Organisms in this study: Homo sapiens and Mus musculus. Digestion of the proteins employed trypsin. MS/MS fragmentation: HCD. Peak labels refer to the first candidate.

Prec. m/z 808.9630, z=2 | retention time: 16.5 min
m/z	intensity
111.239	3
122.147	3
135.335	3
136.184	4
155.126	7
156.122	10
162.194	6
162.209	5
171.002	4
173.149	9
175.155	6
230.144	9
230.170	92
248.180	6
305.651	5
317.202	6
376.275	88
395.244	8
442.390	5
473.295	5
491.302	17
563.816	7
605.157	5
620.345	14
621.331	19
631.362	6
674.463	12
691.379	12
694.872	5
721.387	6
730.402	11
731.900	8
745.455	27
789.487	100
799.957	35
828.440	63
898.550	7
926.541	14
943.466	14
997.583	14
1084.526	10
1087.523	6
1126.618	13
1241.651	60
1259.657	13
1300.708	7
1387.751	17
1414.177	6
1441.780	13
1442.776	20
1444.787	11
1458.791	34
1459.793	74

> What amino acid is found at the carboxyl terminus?
Lysine [K].

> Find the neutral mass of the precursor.
The calculation (m/z − 1.00728) × 2 returns 1615.911 Da.

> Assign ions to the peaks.
y1 +K[+229.1629] at 376.275; y2 +D at 491.302; y3 +E at 620.345; y4 +A at 691.379; y5 +H at 828.440; y6 +D at 943.466; b1 +[+229.1629]-S at 317.202; b2 +K[+229.1629] at 674.463; b3 +D at 789.487; b4 +H at 926.541; b5 +A at 997.583; b6 +E at 1126.618; b6++ at 563.816; b7 +D at 1241.651; b7++ at 621.331; y2-H2O at 473.295; a4 at 898.550; parent-H2O++ at 799.957; intact tag at 230.170

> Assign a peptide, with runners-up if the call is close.
[+229.1629]-SK[+229.1629]DHAEDK[+229.1629]
Certainty: 99%
Not ruled out: none found

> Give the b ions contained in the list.
b1, b2, b3, b4, b5, b6 and b7.

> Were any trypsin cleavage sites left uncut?
Yes, 1; the enzyme did not cut after K2.

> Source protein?
Serine/arginine-rich splicing factor 4 (Srsf4, Q8VE97, Mus musculus), residues 270 to 277.